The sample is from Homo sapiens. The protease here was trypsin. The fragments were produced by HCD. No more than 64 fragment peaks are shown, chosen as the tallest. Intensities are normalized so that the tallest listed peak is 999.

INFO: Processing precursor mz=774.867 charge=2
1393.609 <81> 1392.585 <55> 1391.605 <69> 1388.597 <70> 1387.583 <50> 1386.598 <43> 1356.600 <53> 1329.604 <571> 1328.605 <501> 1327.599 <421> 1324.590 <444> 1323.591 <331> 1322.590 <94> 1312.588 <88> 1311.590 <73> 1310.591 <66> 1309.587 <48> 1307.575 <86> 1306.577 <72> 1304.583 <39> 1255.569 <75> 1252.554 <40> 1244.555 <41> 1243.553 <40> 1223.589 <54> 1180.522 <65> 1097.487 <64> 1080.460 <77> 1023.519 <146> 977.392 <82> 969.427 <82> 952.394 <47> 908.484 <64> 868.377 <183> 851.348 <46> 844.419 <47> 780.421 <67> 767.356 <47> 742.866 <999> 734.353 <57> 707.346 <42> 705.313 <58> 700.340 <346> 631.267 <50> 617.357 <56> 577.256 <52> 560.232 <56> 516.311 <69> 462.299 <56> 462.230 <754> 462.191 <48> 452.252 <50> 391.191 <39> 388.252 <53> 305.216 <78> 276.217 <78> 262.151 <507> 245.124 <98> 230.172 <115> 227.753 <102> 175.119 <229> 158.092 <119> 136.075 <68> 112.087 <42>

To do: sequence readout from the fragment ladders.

The neutral mass is 1547.719 Da for the 2+ precursor at m/z 774.867.

y fragments, read from the C-terminus, starting with one water and one proton (19.018):
y1 175.119: +156.101 = R
y2 262.151: +87.032 = S
y3 391.191: +129.040 = E
y4 462.230: +71.039 = A
y5 577.256: +115.026 = D
y6 705.313: +128.057 = Q
y7 868.377: +163.064 = Y
y8 969.427: +101.050 = T
y9 1097.487: +128.060 = Q
Gap between the last y ion and the whole peptide (MH+): 451.24 = M(+15.99) with the terminal +304.21

The b ions, taken from the N-terminus, build up from a proton (1.007):
b1 452.252: +451.245 = M(+15.99) with the terminal +304.21
b ion 844.419: +392.167 = an open gap

The matching peptide is [+304.2071]-M[+15.9949]QTYQDAESR; 1547.721 Da is its calculated mass.

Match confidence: 0.99
Fragment ions: 112.087 [imm(R-NH3)] | 136.075 [imm(Y)] | 158.092 [y1-NH3] | 175.119 [y1] | 245.124 [y2-NH3] | 262.151 [y2] | 305.216 [whole tag] | 391.191 [y3] | 452.252 [b1] | 462.230 [y4] | 516.311 [b2-CH4SO] | 560.232 [y5-NH3] | 577.256 [y5] | 617.357 [b3-CH4SO] | 705.313 [y6] | 742.866 [prec-CH4SO^2] | 780.421 [b4-CH4SO] | 844.419 [b4] | 851.348 [y7-NH3] | 868.377 [y7] | 908.484 [b5-CH4SO] | 952.394 [y8-NH3] | 969.427 [y8] | 1080.460 [y9-NH3] | 1097.487 [y9] | 1223.589 [b8-CH4SO] | 1356.600 [b9-H2O]